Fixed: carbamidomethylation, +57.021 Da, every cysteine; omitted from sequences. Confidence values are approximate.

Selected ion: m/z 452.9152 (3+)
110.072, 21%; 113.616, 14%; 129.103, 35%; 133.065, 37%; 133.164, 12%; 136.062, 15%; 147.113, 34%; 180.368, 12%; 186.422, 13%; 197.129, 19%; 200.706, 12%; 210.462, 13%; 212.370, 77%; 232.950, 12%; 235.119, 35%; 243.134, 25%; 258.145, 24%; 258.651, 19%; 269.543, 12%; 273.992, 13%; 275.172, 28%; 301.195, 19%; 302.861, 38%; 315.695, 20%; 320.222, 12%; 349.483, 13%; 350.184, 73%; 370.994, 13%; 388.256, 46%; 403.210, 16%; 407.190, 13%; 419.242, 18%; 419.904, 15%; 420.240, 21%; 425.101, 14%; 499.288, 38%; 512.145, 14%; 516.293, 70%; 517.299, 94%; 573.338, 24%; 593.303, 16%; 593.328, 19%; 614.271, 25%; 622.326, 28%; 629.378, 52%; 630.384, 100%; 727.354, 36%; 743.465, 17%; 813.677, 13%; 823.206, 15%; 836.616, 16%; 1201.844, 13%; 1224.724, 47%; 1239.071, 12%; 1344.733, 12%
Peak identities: 147.113 -> y1 +K | 275.172 -> y2 +Q | 388.256 -> y3 +I | 517.299 -> y4 +E | 630.384 -> y5 +L | 315.695 -> y5++ | 743.465 -> y6 +L | 622.326 -> y10++ | 614.271 -> b5 | 727.354 -> b6 +L | 129.103 -> y1-H2O | 258.145 -> y2-NH3 | 499.288 -> y4-H2O | 573.338 -> y10-H3PO4++ | 516.293 -> b5-H3PO4 | 258.651 -> b5-H3PO4++ | 629.378 -> b6-H3PO4 | 235.119 -> int(PH) | 243.134 -> int(LE) | 110.072 -> immonium H
Matches:
#1 LPHS(+79.97)VLLEIQK (prob. 99%)
Cleavages seen: 7 of 10
Protein: Phosphoserine aminotransferase (PSAT1, Q9Y617)
Protein positions: 17-27
Neutral mass: 1355.724 Da
Stretches of unproven order: P2-V5

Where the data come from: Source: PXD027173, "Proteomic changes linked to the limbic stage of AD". organism=Homo sapiens. Sample details: material: brain tissue, entorhinal cortex; clinical group: Alzheimer's disease (Braak stage III-IV); extract: Fe(III)-IMAC phosphopeptide enrichment. The proteins were cleaved with trypsin. Fragmentation by HCD; spectra measured on Q Exactive HF.